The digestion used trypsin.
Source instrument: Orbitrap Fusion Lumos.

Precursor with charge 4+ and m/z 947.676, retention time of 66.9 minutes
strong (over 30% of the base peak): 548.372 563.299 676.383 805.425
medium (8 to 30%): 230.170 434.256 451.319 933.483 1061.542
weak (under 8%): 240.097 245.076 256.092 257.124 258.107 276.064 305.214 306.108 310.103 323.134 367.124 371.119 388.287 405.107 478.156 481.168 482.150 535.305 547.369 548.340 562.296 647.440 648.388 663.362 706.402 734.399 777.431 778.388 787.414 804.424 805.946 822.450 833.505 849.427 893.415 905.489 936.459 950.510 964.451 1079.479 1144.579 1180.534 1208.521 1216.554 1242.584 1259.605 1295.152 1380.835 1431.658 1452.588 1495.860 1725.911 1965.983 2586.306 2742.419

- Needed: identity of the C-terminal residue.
  K, that is, lysine.

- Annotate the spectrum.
  y1 451.32
y2 548.37
y3 647.44
y5 833.51
y7 1380.84
y8 1495.86
y9^2 805.95
y10 1725.91
b1 434.26
b2 563.30
b3 676.38
b4 805.43
b5 933.48
b6 1061.54
y12-H2O 1965.98
b4-H2O 787.41
b7-H3PO4 1144.58
b8-H3PO4 1259.61
b10-H3PO4 1431.66
a2 535.31
a3 648.39
a4 777.43
a5 905.49
internal EQ-H2O 240.10
internal DE 245.08
internal QQ 257.12
internal EQ 258.11
internal DC(cam) 276.06
internal C(cam)DE 405.11
internal DDK(tmtpro) 663.36
internal K(tmtpro)DGE 734.40
internal DDDK(tmtpro) 778.39
whole tag 305.21

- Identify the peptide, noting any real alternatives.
  (tmtpro)-EELEQQT(ph)DGDC(cam)DEEDDDK(tmtpro)DGEVPK(tmtpro) (very high, 99%)

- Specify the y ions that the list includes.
  y1, y2, y3, y5, y7, y8, y9 and y10.